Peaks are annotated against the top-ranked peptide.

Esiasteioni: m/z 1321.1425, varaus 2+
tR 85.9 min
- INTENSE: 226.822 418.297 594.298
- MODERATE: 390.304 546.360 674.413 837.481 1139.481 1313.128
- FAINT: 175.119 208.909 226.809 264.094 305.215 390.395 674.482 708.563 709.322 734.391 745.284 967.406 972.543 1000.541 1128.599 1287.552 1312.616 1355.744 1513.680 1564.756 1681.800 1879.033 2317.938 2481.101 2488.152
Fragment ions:
175.119: y1
594.298: y5
709.322: y6
1139.481: y10
1513.680: y13
418.297: b1
546.360: b2
674.413: b3
837.481: b4
1000.541: b5
1128.599: b6
1355.744: b8
390.304: a1
972.543: a5
1312.616: precursor-17(2+)
305.215: intact tag
1313.128: precursor-17(2+) iso1
Best candidate: (tmtpro)-IQQYYQNLFGNQMDFGSQR (confident)
PTMs: a TMTpro tag on the N-terminus
Precursor mass error: -0.4 ppm
Share of listed intensity explained: 55%
Cleavages seen: 11 of 18
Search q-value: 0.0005
From protein: Uncharacterized protein (Bd2456, Q6MKE2)
Observed mass: 2640.270 Da
Order not fixed by the main ion series: N7-L8, G10-M13, F15-Q18

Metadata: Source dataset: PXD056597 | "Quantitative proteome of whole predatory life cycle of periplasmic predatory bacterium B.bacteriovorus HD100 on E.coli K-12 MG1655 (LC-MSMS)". The specimen is from Bdellovibrio bacteriovorus HD100. The digestion used trypsin. Spectra were acquired on Orbitrap Fusion Lumos.